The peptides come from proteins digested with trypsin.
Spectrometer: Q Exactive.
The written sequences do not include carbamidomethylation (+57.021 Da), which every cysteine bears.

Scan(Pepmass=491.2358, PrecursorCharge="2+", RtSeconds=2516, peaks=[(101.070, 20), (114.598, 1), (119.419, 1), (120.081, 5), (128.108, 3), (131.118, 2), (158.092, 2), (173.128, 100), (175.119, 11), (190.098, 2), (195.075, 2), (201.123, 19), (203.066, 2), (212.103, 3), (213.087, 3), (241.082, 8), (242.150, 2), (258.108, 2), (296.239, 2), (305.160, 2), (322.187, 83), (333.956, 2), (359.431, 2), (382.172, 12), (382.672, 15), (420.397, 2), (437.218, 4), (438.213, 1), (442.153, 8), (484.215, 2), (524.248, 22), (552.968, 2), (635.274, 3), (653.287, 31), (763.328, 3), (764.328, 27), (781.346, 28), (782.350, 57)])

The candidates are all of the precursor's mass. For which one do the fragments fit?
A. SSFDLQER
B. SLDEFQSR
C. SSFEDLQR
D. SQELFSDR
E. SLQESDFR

Option E. Matched b and y ions by option: 1 for A, 3 for B, 1 for C, 2 for D and 7 for E.

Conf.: near certain
Matched peaks: imm. Q 101.070 | imm. F 120.081 | y1-NH3 158.092 | a2 173.128 | y1 175.119 | b2 201.123 | internal-SD 203.066 | internal-LQ 242.150 | internal-QE 258.108 | y2-NH3 305.160 | y2 322.187 | y6-H2O(2+) 382.172 | y3 437.218 | y4 524.248 | y5-H2O 635.274 | y5 653.287 | y6-H2O 763.328 | y6-NH3 764.328 | y6 781.346